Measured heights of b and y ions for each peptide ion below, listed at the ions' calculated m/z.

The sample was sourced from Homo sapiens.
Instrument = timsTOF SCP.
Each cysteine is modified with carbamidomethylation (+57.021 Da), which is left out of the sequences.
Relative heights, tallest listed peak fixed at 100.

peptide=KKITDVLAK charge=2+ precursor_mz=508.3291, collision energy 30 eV
331.234 65 y3
370.281 50 b3
430.302 67 y4
545.329 52 y5
586.356 100 b5
646.377 54 y6
685.424 80 b6
759.461 88 y7
798.508 51 b7
869.545 47 b8
887.556 50 y8

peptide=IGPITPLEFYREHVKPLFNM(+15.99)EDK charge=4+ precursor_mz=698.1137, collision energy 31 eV
381.250 48 b4
482.297 100 b5
505.237 79 y8^2+
569.284 7 y9^2+
799.329 75 y6
1009.466 46 y8

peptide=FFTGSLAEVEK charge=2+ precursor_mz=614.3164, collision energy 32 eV
295.144 73 b2
396.192 100 b3
504.266 71 y4
575.304 83 y5
724.366 50 b7
775.420 59 y7
832.441 63 y8
933.489 81 y9
1080.557 56 y10

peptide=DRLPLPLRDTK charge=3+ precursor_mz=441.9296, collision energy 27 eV
272.135 69 b2
385.219 100 b3
482.272 68 b4
538.814 61 b9^2+
632.373 46 y5
729.425 52 y6

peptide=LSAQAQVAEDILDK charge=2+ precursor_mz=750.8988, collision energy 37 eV
262.140 24 y2
272.160 15 b3
375.224 14 y3
400.219 22 b4
471.256 28 b5
488.308 12 y4
599.315 14 b6
603.335 48 y5
698.383 22 b7
732.377 39 y6
769.420 23 b8
803.415 100 y7
898.463 13 b9
902.483 39 y8
1013.490 10 b10
1030.542 27 y9
1101.579 15 y10
1229.637 16 y11

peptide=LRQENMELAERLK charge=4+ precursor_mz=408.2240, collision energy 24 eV
365.235 77 y6^2+
416.298 94 y3
429.756 94 y7^2+
451.213 72 b7^2+
527.294 30 b4
545.341 46 y4
616.378 51 y5
641.337 76 b5
729.462 100 y6
772.377 44 b6

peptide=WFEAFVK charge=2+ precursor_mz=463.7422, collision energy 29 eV
334.155 69 b2
393.250 41 y3
464.287 80 y4
593.329 88 y5
681.303 68 b5
740.398 100 y6

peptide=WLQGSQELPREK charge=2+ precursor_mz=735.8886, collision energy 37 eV
300.171 74 b2
428.229 79 b3
432.257 68 y3
485.251 86 b4
529.309 100 y4
642.393 95 y5
771.436 54 y6
829.384 80 b7
899.495 66 y7
942.468 77 b8
1039.521 86 b9
1043.548 72 y9
1171.607 47 y10

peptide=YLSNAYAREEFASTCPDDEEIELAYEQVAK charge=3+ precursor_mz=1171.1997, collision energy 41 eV
364.187 100 b3
445.277 39 y4
549.267 57 b5
574.320 90 y5
737.383 80 y6
882.388 81 b15^2+
921.504 85 y8
988.428 96 b17^2+
1050.547 98 y9
1084.489 58 y19^2+

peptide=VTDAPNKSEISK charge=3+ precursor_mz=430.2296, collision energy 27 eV
316.150 51 b3
347.229 55 y3
387.187 58 b4
407.209 69 b8^2+
451.751 100 y8^2+
476.271 32 y4
487.269 75 y9^2+
544.783 77 y10^2+
563.304 45 y5
595.307 70 y11^2+
691.398 49 y6
805.441 68 y7
902.494 23 y8
973.531 47 y9

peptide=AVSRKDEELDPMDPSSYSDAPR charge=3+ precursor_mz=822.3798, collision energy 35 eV
343.209 33 y3
490.228 100 y9^2+
545.268 24 y5
572.286 68 b10^2+
657.368 24 b6
661.788 62 y12^2+
686.332 71 b12^2+
708.331 68 y6
743.846 81 b13^2+
882.395 24 y8
915.453 41 b8
979.448 32 y9
1026.447 4 y18^2+
1028.537 36 b9
1094.475 28 y10
1143.564 22 b10
1486.684 4 b13

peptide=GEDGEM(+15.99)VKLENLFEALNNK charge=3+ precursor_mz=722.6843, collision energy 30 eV
302.098 34 b3
375.199 67 y3
418.219 79 y7^2+
474.761 79 y8^2+
488.162 49 b5
488.283 46 y4
552.747 74 b10^2+
559.320 69 y5
609.769 100 b11^2+
635.198 49 b6
666.311 42 b12^2+
688.362 55 y6
716.893 70 y12^2+
734.266 34 b7
739.845 51 b13^2+
804.367 58 b14^2+
835.431 52 y7
839.945 49 y14^2+
862.361 45 b8
904.467 24 y15^2+
948.515 48 y8
975.445 83 b9
990.491 51 y17^2+
1062.558 64 y9
1218.531 35 b11

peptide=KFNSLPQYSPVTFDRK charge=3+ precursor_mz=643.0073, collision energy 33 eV
303.214 27 y2
344.195 30 b6^2+
390.214 57 b3
408.224 53 b7^2+
431.743 100 y7^2+
475.259 55 y8^2+
477.246 30 b4
489.756 39 b8^2+
533.272 39 b9^2+
565.309 30 y4
590.330 71 b5
666.357 70 y5
669.346 61 y11^2+
681.856 83 b12^2+
687.382 48 b6
765.425 14 y6
815.441 64 b7
862.478 30 y7
899.960 44 y15^2+
949.510 36 y8
978.504 46 b8
1065.536 30 b9